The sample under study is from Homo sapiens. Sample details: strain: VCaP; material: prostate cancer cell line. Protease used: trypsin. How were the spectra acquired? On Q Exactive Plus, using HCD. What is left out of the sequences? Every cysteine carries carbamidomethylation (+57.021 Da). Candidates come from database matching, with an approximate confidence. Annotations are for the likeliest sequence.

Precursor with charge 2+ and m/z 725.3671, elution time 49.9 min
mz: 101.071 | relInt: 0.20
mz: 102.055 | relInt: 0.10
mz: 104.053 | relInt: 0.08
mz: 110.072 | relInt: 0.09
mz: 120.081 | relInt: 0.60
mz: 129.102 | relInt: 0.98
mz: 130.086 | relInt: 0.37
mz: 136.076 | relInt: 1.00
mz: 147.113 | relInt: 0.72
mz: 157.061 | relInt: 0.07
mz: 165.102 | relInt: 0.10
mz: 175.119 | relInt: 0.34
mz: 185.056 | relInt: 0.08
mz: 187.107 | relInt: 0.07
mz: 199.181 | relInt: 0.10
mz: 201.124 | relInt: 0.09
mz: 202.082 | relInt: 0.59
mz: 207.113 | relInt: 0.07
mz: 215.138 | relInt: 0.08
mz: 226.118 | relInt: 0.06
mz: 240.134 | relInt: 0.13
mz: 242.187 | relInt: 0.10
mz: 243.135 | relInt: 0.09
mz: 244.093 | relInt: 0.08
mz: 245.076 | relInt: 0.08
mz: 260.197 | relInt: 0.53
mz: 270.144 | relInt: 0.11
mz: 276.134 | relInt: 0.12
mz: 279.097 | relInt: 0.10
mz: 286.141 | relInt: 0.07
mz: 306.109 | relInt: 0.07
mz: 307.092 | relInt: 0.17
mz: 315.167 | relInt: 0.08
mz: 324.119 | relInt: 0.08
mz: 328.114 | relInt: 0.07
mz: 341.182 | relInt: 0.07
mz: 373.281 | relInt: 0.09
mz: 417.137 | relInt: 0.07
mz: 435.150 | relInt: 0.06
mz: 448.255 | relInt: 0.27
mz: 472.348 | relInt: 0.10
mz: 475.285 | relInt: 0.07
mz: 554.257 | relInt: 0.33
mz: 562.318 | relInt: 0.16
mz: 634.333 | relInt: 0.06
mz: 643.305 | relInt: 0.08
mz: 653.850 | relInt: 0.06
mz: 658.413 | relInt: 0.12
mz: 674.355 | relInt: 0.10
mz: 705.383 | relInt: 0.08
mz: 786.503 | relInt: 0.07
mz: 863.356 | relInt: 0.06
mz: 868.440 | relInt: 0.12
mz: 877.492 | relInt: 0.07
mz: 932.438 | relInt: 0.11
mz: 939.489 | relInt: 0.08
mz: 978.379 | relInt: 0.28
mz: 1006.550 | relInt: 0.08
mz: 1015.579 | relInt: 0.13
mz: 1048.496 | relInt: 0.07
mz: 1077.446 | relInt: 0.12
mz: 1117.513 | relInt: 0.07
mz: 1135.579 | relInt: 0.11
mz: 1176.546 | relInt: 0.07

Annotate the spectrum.
101.071 = imm(Q); 129.102 = y1-H2O; 130.086 = y1-NH3; 136.076 = imm(Y); 147.113 = y1; 242.187 = y2-H2O; 260.197 = y2; 279.097 = a2; 286.141 = internal-ADV; 307.092 = b2; 315.167 = internal-KAD; 373.281 = y3; 417.137 = b3-H2O; 435.150 = b3; 472.348 = y4; 643.305 = b11-H2O++; 653.850 = y11++; 658.413 = y6; 786.503 = y7; 863.356 = b7; 978.379 = b8; 1015.579 = y9; 1077.446 = b9

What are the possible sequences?
(+27.99)-DYQDNKADVILK
Confidence: probable, 85%